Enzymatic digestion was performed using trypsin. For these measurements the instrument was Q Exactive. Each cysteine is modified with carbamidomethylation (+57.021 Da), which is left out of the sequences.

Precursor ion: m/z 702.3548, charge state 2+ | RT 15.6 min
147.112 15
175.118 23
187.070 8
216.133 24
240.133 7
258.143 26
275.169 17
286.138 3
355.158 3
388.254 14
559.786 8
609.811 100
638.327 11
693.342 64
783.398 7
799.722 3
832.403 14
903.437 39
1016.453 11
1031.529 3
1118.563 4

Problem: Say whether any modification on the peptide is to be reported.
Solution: None to report.

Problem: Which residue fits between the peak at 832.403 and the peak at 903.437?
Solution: Gap: 71.034 | Match: alanine (A) | Residue mass: 71.037

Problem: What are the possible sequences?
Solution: EGVSKAEAEDIQK (confidence 0.99)

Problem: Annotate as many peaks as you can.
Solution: y1 at 147.112 | b2 at 187.070 | int SK at 216.133 | a3 at 258.143 | y2 at 275.169 | b3 at 286.138 | b4-H2O at 355.158 | y3 at 388.254 | y10²⁺ at 559.786 | precursor-H2O²⁺ at 693.342 | y7 at 832.403 | y8 at 903.437 | b10 at 1016.453 | y9 at 1031.529 | y10 at 1118.563